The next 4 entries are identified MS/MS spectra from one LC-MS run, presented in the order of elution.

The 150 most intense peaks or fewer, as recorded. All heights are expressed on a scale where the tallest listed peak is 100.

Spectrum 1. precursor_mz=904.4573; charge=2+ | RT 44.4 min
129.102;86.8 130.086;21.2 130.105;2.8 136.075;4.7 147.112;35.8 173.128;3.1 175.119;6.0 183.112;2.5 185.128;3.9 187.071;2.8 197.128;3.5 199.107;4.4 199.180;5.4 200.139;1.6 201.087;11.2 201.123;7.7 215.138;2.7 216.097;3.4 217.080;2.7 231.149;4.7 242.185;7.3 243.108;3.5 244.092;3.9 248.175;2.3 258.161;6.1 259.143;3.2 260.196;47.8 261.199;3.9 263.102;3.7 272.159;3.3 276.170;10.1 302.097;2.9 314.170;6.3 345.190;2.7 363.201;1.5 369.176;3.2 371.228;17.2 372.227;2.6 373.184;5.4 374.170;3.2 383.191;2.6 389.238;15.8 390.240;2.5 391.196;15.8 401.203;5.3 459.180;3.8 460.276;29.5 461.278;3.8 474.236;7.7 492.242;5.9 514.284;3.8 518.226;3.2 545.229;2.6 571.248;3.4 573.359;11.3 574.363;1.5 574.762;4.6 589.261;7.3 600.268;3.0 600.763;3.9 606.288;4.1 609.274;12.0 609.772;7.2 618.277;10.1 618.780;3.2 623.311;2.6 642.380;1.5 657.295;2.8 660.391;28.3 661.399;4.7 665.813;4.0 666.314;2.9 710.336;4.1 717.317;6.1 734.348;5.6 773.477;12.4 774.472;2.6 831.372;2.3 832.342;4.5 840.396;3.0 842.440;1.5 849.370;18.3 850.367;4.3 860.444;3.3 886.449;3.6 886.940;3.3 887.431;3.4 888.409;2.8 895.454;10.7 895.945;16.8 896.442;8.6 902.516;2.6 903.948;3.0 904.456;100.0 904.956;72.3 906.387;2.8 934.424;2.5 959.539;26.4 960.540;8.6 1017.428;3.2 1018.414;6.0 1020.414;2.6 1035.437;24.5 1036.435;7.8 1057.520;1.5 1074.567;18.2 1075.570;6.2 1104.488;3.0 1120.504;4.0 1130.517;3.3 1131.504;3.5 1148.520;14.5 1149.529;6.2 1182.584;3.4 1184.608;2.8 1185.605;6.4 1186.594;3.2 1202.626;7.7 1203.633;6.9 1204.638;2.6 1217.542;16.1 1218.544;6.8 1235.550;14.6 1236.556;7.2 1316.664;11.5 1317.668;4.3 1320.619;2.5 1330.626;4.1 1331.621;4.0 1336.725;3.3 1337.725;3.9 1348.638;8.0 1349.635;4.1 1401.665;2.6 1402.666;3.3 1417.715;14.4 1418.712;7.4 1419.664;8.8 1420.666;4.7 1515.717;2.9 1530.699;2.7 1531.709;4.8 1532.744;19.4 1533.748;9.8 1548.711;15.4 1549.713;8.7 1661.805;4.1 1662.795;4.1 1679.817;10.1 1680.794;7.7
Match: KFDTNQDGEISLAELK
Estimated confidence: almost certain, 99%
Lower-ranked matches: -
Mods: none; Protein's organism: Phaeodactylum tricornutum; Neutral mass: 1806.900 Da
Fragment assignments:
m/z 129.102: y1-H2O+
m/z 130.086: y1-NH3+
m/z 130.105: y1-H2O+ iso1
m/z 147.112: y1+
m/z 173.128: internal IS-CO
m/z 183.112: internal IS-H2O
m/z 185.128: internal LA
m/z 187.071: internal GE
m/z 201.087: internal AE
m/z 201.123: internal IS
m/z 216.097: internal TN
m/z 217.080: internal DT
m/z 242.185: y2-H2O+
m/z 243.108: internal NQ
m/z 244.092: internal QD
m/z 248.175: a2+
m/z 258.161: b2-H2O+
m/z 259.143: b2-NH3+
m/z 260.196: y2+
m/z 261.199: y2+ iso1
m/z 263.102: internal FD
m/z 272.159: internal SLA
m/z 276.170: b2+
m/z 302.097: internal DGE
m/z 314.170: internal LAE
m/z 363.201: a3+
m/z 371.228: y3-H2O+
m/z 373.184: b3-H2O+
m/z 374.170: b3-NH3+
m/z 389.238: y3+
m/z 390.240: y3+ iso1
m/z 391.196: b3+
m/z 401.203: internal SLAE
m/z 459.180: internal DTNQ
m/z 460.276: y4+
m/z 461.278: y4+ iso1
m/z 474.236: b4-H2O+
m/z 492.242: b4+
m/z 518.226: b9++
m/z 573.359: y5+
m/z 574.363: y5+ iso1
m/z 574.762: b10++
m/z 589.261: b5-NH3+
m/z 606.288: b5+
m/z 609.274: b11-H2O++
m/z 609.772: b11-H2O++ iso1
m/z 618.277: b11++
m/z 618.780: b11++ iso1
m/z 642.380: y6-H2O+
m/z 660.391: y6+
m/z 661.399: y6+ iso1
m/z 665.813: b12-H2O++
m/z 666.314: b12-H2O++ iso1
m/z 710.336: b13++
m/z 717.317: b6-NH3+
m/z 734.348: b6+
m/z 773.477: y7+
m/z 832.342: b7-NH3+
m/z 849.370: b7+
m/z 850.367: b7+ iso1
m/z 895.454: p-H2O++
m/z 895.945: p-NH3++
m/z 896.442: p-NH3++ iso1
m/z 902.516: y8+
m/z 904.456: p++
m/z 904.956: p++ iso1
m/z 906.387: b8+
m/z 959.539: y9+
m/z 960.540: y9+ iso1
m/z 1017.428: b9-H2O+
m/z 1018.414: b9-NH3+
m/z 1035.437: b9+
m/z 1036.435: b9+ iso1
m/z 1074.567: y10+
m/z 1075.570: y10+ iso1
m/z 1130.517: b10-H2O+
m/z 1131.504: b10-NH3+
m/z 1148.520: b10+
m/z 1149.529: b10+ iso1
m/z 1184.608: y11-H2O+
m/z 1185.605: y11-NH3+
m/z 1202.626: y11+
m/z 1203.633: y11+ iso1
m/z 1204.638: y11+ iso2
m/z 1217.542: b11-H2O+
m/z 1218.544: b11-H2O+ iso1
m/z 1235.550: b11+
m/z 1236.556: b11+ iso1
m/z 1316.664: y12+
m/z 1317.668: y12+ iso1
m/z 1330.626: b12-H2O+
m/z 1331.621: b12-H2O+ iso1
m/z 1348.638: b12+
m/z 1349.635: b12+ iso1
m/z 1401.665: b13-H2O+
m/z 1402.666: b13-H2O+ iso1
m/z 1417.715: y13+
m/z 1418.712: y13+ iso1
m/z 1419.664: b13+
m/z 1420.666: b13+ iso1
m/z 1515.717: y14-NH3+
m/z 1530.699: b14-H2O+
m/z 1531.709: b14-H2O+ iso1
m/z 1532.744: y14+
m/z 1533.748: y14+ iso1
m/z 1548.711: b14+
m/z 1549.713: b14+ iso1
m/z 1661.805: b15+
m/z 1662.795: b15+ iso1
m/z 1679.817: y15+

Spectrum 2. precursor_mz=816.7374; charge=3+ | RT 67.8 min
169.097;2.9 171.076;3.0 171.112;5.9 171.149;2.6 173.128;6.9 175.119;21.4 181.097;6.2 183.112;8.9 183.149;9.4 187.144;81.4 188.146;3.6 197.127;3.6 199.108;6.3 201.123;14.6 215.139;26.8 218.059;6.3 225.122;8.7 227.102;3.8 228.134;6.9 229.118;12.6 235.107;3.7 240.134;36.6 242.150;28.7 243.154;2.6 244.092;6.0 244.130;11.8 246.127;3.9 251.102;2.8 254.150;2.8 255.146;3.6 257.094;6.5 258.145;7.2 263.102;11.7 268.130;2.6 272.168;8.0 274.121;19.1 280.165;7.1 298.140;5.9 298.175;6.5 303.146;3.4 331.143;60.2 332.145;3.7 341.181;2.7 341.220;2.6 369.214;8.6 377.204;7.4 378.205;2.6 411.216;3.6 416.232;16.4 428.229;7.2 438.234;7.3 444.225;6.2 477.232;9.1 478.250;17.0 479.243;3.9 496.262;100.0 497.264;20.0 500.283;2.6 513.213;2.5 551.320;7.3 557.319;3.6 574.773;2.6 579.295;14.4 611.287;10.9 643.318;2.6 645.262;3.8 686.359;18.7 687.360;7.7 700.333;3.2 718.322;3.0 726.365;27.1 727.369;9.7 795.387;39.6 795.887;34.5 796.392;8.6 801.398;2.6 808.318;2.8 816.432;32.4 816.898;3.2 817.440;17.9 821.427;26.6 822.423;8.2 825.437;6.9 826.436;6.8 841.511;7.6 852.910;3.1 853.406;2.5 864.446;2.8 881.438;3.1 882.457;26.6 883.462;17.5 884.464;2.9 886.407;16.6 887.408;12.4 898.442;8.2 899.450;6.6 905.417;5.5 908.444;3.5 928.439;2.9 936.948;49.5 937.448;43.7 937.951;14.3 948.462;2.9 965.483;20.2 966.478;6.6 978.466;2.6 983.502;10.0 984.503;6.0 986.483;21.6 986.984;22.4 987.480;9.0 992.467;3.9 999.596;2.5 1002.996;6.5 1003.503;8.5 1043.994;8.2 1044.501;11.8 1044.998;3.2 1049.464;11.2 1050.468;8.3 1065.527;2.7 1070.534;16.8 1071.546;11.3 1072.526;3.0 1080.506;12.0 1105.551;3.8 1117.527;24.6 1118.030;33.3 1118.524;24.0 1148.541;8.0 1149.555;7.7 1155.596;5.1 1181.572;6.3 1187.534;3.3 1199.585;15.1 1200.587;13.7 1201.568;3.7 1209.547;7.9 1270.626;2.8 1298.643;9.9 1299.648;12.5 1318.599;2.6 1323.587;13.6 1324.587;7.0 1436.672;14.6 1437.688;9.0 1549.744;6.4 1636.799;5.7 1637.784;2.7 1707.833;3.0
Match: TIFDVPADYRDVGTPDEWVPR
Estimated confidence: highly likely, 90%
Lower-ranked matches: -
Mods: none; Protein's organism: Phaeodactylum tricornutum; Neutral mass: 2447.190 Da
Fragment assignments:
m/z 175.119: y1+
m/z 187.144: a2+
m/z 188.146: a2+ iso1
m/z 197.127: b2-H2O+
m/z 215.139: b2+
m/z 240.134: internal VGT-H2O
m/z 255.146: y2-NH3+
m/z 258.145: internal VGT
m/z 272.168: y2+
m/z 477.232: b4+
m/z 557.319: y4+
m/z 686.359: y5+
m/z 687.360: y5+ iso1
m/z 795.387: y13++
m/z 795.887: y13++ iso1
m/z 796.392: y13++ iso2
m/z 801.398: y6+
m/z 852.910: y14++
m/z 853.406: y14++ iso1
m/z 898.442: y7+
m/z 899.450: y7+ iso1
m/z 928.439: y16-NH3++
m/z 936.948: y16++
m/z 937.448: y16++ iso1
m/z 937.951: y16++ iso2
m/z 986.483: y17++
m/z 986.984: y17++ iso1
m/z 987.480: y17++ iso2
m/z 1043.994: y18++
m/z 1044.501: y18++ iso1
m/z 1044.998: y18++ iso2
m/z 1080.506: b19-NH3++
m/z 1117.527: y19++
m/z 1118.030: y19++ iso1
m/z 1118.524: y19++ iso2
Likely interfering peptide: LC[+57.0215]GLPTVASILNEDGSPIDPSHR/3 at m/z 816.74, with b2+ 274.121, b3+ 331.143, b4+ 444.225, y4+ 496.262, y5+ 611.287, y7+ 821.427, y9+ 965.483, y11+ 1209.547, y12+ 1323.587, y13+ 1436.672, y15+ 1636.799, y16+ 1707.833

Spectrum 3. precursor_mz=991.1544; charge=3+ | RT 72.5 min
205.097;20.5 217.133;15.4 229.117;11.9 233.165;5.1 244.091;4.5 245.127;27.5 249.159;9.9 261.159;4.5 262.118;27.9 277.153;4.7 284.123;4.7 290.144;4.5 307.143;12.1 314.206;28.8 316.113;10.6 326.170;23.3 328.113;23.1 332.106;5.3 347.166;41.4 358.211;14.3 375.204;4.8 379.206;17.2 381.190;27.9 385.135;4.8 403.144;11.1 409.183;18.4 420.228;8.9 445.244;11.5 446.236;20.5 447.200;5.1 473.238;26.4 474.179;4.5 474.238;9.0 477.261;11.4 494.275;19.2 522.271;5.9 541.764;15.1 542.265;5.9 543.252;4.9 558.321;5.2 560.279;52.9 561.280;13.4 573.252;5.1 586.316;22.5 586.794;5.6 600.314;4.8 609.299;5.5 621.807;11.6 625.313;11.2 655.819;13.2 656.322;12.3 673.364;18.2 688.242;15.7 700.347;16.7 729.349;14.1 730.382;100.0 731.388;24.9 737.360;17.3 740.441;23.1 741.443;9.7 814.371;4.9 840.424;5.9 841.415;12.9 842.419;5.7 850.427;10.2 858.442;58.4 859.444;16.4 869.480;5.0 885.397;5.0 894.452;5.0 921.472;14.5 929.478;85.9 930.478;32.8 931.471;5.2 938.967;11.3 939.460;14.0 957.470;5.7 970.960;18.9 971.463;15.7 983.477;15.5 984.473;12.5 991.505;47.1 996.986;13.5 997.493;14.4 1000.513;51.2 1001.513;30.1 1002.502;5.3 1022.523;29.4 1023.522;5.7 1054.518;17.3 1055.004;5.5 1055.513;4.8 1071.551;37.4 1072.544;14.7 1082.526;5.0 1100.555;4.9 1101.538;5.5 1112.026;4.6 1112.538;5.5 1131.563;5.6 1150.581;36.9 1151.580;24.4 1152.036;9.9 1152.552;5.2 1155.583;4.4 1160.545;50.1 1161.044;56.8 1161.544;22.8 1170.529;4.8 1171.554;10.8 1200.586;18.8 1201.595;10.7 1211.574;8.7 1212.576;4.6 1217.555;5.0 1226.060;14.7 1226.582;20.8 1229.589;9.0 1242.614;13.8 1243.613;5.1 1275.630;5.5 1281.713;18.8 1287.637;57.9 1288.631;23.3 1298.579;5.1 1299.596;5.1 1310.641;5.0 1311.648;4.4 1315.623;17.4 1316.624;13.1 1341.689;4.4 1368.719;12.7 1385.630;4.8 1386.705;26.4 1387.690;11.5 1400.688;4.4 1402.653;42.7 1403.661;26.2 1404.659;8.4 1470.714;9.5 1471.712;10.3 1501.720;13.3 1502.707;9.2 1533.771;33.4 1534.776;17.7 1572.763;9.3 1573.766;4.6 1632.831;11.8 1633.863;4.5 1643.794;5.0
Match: DLPFIGGQEGGGTVAAVSDEAAAQGINVGDR
Estimated confidence: almost certain, 99%
Lower-ranked matches: -
Mods: none; Protein's organism: Phaeodactylum tricornutum; Neutral mass: 2970.441 Da
Fragment assignments:
m/z 217.133: internal PF-CO
m/z 229.117: b2+
m/z 233.165: internal FI-CO
m/z 244.091: internal EGG
m/z 245.127: internal PF
m/z 261.159: internal FI
m/z 290.144: y2+
m/z 316.113: internal DEA
m/z 326.170: b3+
m/z 332.106: internal SDE
m/z 347.166: y3+
m/z 358.211: internal LPF
m/z 375.204: internal FIGG
m/z 403.144: internal SDEA
m/z 445.244: a4+
m/z 446.236: y4+
m/z 473.238: b4+
m/z 474.238: b4+ iso1
m/z 543.252: y5-NH3+
m/z 560.279: y5+
m/z 561.280: y5+ iso1
m/z 586.316: b5+
m/z 600.314: internal PFIGGQ
m/z 673.364: y6+
m/z 730.382: y7+
m/z 731.388: y7+ iso1
m/z 840.424: y8-H2O+
m/z 841.415: y8-NH3+
m/z 842.419: y8-NH3+ iso1
m/z 858.442: y8+
m/z 859.444: y8+ iso1
m/z 929.478: y9+
m/z 930.478: y9+ iso1
m/z 957.470: b9+
m/z 970.960: y21-NH3++
m/z 971.463: y21-NH3++ iso1
m/z 1000.513: y10+
m/z 1001.513: y10+ iso1
m/z 1054.518: y11-NH3+
m/z 1055.513: y11-NH3+ iso1
m/z 1071.551: y11+
m/z 1200.586: y12+
m/z 1201.595: y12+ iso1
m/z 1211.574: b13-H2O+
m/z 1212.576: b13-H2O+ iso1
m/z 1310.641: b14-H2O+
m/z 1311.648: b14-H2O+ iso1
m/z 1315.623: y13+
m/z 1316.624: y13+ iso1
m/z 1385.630: y14-NH3+
m/z 1402.653: y14+
m/z 1403.661: y14+ iso1
m/z 1404.659: y14+ iso2
m/z 1470.714: b16+
m/z 1471.712: b16+ iso1
m/z 1501.720: y15+
m/z 1572.763: y16+
m/z 1573.766: y16+ iso1
m/z 1643.794: y17+

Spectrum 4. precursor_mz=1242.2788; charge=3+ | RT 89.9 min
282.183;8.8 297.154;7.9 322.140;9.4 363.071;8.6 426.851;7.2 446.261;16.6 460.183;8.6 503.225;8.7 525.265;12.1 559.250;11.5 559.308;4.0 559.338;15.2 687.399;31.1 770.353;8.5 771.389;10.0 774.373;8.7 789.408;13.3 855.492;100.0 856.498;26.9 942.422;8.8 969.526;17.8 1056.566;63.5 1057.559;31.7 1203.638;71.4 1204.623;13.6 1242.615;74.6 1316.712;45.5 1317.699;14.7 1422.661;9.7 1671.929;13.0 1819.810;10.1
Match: IVSYASSVGFQM[+15.9949]DYTQM[+15.9949]LNQLLFSNPAGALDLAK
Estimated confidence: highly likely, 90%
Lower-ranked matches: -
Mods: oxidation on M12 and oxidation on M17; Protein's organism: Phaeodactylum tricornutum; Neutral mass: 3723.815 Da
Fragment assignments:
m/z 282.183: b3-H2O+
m/z 297.154: internal PAGA
m/z 322.140: internal SYA
m/z 446.261: y4+
m/z 503.225: internal QM[+15.9949]LN
m/z 525.265: internal PAGALD
m/z 559.338: y5+
m/z 687.399: y7+
m/z 789.408: b8-H2O+
m/z 855.492: y9+
m/z 856.498: y9+ iso1
m/z 969.526: y10+
m/z 1056.566: y11+
m/z 1203.638: y12+
m/z 1316.712: y13+
m/z 1422.661: y25-NH3++
m/z 1671.929: y16+

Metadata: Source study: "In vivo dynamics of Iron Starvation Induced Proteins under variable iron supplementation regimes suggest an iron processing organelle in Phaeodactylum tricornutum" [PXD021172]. Sample species: Phaeodactylum tricornutum. Conditions of this sample: material: cells. Protease: trypsin. Measurements were performed with Q Exactive Plus as the instrument.